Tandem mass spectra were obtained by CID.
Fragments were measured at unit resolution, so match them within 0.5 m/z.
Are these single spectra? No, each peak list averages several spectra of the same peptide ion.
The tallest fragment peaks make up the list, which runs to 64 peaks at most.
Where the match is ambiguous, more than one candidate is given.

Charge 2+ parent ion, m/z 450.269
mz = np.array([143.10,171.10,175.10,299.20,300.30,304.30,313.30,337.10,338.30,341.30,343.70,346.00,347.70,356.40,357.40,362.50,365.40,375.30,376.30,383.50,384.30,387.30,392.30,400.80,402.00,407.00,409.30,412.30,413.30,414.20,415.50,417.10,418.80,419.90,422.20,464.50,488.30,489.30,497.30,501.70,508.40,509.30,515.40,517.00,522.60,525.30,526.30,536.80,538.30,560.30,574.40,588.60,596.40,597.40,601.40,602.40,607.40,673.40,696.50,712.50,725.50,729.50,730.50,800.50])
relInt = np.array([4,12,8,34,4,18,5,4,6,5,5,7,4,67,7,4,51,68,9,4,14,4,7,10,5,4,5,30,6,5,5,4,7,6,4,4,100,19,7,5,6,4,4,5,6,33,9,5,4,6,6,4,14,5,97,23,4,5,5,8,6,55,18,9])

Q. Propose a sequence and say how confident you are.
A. VAQIIAER
Confidence: 99%

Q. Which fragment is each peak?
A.
488.30,y4+
601.40,y5+
375.30,y3+
356.40,y6-H2O++
729.50,y6+
365.40,y6++
299.20,b3+
525.30,b5+
412.30,b4+
602.40,y5+ iso1
489.30,y4+ iso1
304.30,y2+
730.50,y6+ iso1
596.40,b6+
384.30,a4+
171.10,b2+
400.80,y7++
526.30,b5+ iso1
376.30,y3+ iso1
800.50,y7+
712.50,y6-NH3+
175.10,y1+
508.40,b5-NH3+
725.50,b7+
413.30,b4+ iso1
597.40,b6+ iso1
143.10,a2+

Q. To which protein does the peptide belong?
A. Histidinol-phosphate aminotransferase (hisC, P06986), residues 269 to 276.

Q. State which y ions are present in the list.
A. y1, y2, y3, y4, y5, y6 and y7.